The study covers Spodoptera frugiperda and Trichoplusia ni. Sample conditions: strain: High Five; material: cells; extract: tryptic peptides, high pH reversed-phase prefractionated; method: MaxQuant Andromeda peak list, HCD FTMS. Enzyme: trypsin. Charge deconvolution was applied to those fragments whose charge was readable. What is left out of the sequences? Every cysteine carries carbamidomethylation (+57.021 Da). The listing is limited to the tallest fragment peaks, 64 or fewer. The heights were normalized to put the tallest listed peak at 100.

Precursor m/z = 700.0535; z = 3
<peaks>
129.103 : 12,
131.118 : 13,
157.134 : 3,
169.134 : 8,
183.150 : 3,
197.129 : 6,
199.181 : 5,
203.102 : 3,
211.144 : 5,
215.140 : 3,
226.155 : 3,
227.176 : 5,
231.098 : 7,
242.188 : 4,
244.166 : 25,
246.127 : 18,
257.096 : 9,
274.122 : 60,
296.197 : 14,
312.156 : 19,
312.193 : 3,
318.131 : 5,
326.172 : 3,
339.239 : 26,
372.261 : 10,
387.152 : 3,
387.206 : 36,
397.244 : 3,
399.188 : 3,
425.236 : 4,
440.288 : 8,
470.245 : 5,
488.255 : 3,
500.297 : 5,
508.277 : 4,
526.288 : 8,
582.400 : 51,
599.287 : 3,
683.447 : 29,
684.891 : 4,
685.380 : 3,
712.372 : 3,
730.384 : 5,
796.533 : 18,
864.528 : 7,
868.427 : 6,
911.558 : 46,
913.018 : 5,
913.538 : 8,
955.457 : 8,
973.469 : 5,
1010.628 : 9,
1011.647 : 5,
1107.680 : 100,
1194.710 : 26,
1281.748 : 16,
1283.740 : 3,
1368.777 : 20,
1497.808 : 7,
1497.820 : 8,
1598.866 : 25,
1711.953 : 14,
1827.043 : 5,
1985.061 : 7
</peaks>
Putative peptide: ICLLTESSSPVDITPLKPK (confidence 99%)
Modifications: only the fixed ones
Formula: C93H160N22O30S
Theoretical neutral mass: 2097.1391 Da
Precursor mass error: -0.2 ppm
Backbone bonds with an ion: 16 of 18
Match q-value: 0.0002
Observed mass: 2097.139 Da
Order taken from the database: P15-L16, P18-K19
Interpreted peaks: {"y1-H2O": 129.103, "int PV-CO": 169.134, "int PL-CO": 183.150, "int PV": 197.129, "int LL-CO": 199.181, "int TE-CO": 203.102, "int PL": 211.144, "int LT": 215.140, "y2-H2O": 226.155, "int LL": 227.176, "int TE": 231.098, "int LK": 242.188, "y2": 244.166, "a2": 246.127, "b2": 274.122, "int PVD": 312.156, "int ITP": 312.193, "int TES": 318.131, "int PLK": 339.239, "y3": 372.261, "b3": 387.206, "int SPVD": 399.188, "int TPLK": 440.288, "int CLLT": 488.255, "b4": 500.297, "int PVDIT": 526.288, "y5": 582.400, "y6": 683.447, "y13++": 684.891, "b6-H2O": 712.372, "b6": 730.384, "y7": 796.533, "y8": 911.558, "y17++": 913.018, "b9-H2O": 973.469, "y9": 1010.628, "y10": 1107.680, "y11": 1194.710, "y12": 1281.748, "y13": 1368.777, "y14": 1497.820, "y15": 1598.866, "y16": 1711.953, "y18": 1985.061}